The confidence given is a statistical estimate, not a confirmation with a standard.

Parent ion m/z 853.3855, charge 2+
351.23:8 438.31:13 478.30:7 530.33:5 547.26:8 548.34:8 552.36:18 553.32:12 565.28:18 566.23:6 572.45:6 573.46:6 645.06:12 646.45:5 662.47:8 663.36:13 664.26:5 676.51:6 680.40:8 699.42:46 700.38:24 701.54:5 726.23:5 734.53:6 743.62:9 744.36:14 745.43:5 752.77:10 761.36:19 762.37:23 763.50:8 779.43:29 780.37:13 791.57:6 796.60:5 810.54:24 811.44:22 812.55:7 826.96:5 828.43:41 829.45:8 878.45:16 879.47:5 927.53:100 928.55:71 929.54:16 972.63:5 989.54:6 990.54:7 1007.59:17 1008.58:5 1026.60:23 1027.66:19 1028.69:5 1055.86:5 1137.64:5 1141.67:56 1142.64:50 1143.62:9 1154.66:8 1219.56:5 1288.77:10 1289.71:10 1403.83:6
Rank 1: SDTNFDVVEFNSFGK
Chance of being right: 99%
Close rivals: none
Mods: none | Calculated monoisotopic mass: 1704.7631 Da | Share of listed intensity explained: 75% | Cleavages seen: 10 of 14 | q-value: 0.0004 | From protein: Thiol peroxidase, putative (tpx, Q601B9) | Residues: 28-42 | Cleavage: one end was not made by the enzyme | Order not shown by the fragments: S1-D2, T3-N4, F13-K15
Explained peaks: 351.23 [y3], 438.31 [y4], 547.26 [b5-H2O], 548.34 [b5-NH3], 552.36 [y5], 565.28 [b5], 566.23 [b5 13C], 645.06 [y11++], 663.36 [b6-NH3], 664.26 [b6-NH3 13C], 680.40 [b6], 699.42 [y6], 700.38 [y6 13C], 743.62 [y13-H2O++], 752.77 [y13++], 761.36 [b7-H2O], 762.37 [b7-NH3], 763.50 [b7-NH3 13C], 779.43 [b7], 780.37 [b7 13C], 828.43 [y7], 829.45 [y7 13C], 878.45 [b8], 879.47 [b8 13C], 927.53 [y8], 928.55 [y8 13C], 989.54 [b9-H2O], 990.54 [b9-NH3], 1007.59 [b9], 1026.60 [y9], 1137.64 [b10-NH3], 1141.67 [y10], 1142.64 [y10 13C], 1154.66 [b10], 1288.77 [y11]

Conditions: Organisms in this study: Mesomycoplasma hyopneumoniae 232 and Mycoplasma feriruminatoris. Experimental condition: strain: 232; material: cells; medium: Hayflick medium without glucose with 0.5% sodium pyruvate; time: 48 h growth. The proteins had been digested by trypsin. Precursors were fragmented using CID; instrument: LTQ Orbitrap Velos. Fragment masses are of low resolution, good to about 0.5 m/z.